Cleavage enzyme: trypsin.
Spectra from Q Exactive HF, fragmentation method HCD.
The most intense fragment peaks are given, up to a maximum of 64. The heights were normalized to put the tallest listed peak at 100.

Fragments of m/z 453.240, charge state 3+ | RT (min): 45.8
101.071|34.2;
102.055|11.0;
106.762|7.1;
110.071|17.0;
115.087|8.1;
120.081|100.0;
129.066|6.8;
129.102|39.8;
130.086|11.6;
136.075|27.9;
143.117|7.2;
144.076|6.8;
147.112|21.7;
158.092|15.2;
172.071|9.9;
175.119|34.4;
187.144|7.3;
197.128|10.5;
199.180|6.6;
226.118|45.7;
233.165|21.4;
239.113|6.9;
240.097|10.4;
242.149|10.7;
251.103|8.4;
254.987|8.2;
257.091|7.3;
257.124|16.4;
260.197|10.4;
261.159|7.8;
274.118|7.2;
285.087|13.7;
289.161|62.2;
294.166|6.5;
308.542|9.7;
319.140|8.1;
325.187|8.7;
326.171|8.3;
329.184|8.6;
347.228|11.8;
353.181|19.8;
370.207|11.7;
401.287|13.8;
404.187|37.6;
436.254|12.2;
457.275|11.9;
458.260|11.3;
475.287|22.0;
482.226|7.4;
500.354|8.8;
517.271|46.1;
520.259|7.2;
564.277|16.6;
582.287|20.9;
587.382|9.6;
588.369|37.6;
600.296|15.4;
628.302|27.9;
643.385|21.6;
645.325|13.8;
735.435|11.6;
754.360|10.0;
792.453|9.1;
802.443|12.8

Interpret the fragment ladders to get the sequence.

Precursor m/z 453.240, charge 3+, neutral mass 1356.698 Da.

In the y series, reading runs from the C-terminus and begins at water plus a proton (19.018):
y1 175.119: +156.101 = R
y(n) 289.161: +114.042 = possibly N, or G + G
y(n) 404.187: +115.026 = D
y(n) 517.271: +113.084 = L/I
y(n) 645.325: +128.054 = Q
Subtract the last y ion from the whole peptide (MH+): 712.38 = residues left unassigned

b ladder, starting at 1.007 for a proton, read from the N-terminus:
b2 257.124: +256.117 = possibly Q + Q
b3 370.207: +113.083 = L/I
b5 600.296: +230.089 = tentatively E + T, or M + V, order unknown

b 600.296 plus y 645.325 differs from the neutral mass plus two protons by 113.09 = L/I

That gives <256.117>L<230.089>LQLD<114.042>R; these steps do not settle the rest. I and L are not distinguished.

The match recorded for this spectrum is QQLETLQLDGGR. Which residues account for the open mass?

- QQ: calculated 256.117, observed 256.117
- ET: calculated 230.090, observed 230.089
- GG: calculated 114.043, observed 114.042
Its calculated mass is 1356.700 Da, and the precursor gives 1356.698.

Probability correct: 99%
Assignments: 175.119 [y1 +R] | 289.161 [y3 +GG] | 404.187 [y4 +D] | 517.271 [y5 +L] | 645.325 [y6 +Q] | 257.124 [b2 +QQ] | 370.207 [b3 +L] | 600.296 [b5 +ET] | 158.092 [y1-NH3] | 628.302 [y6-NH3] | 239.113 [b2-H2O] | 240.097 [b2-NH3] | 353.181 [b3-NH3] | 482.226 [b4-NH3] | 582.287 [b5-H2O] | 101.071 [a1] | 102.055 [immonium E]
Apparently also in the isolation window: NGFIQSLK, 2+, precursor 453.76. Ions: 147.112 [y1] | 172.071 [b2] | 260.197 [y2] | 319.140 [b3] | 347.228 [y3] | 475.287 [y4] | 588.369 [y5] | 735.435 [y6] | 792.453 [y7]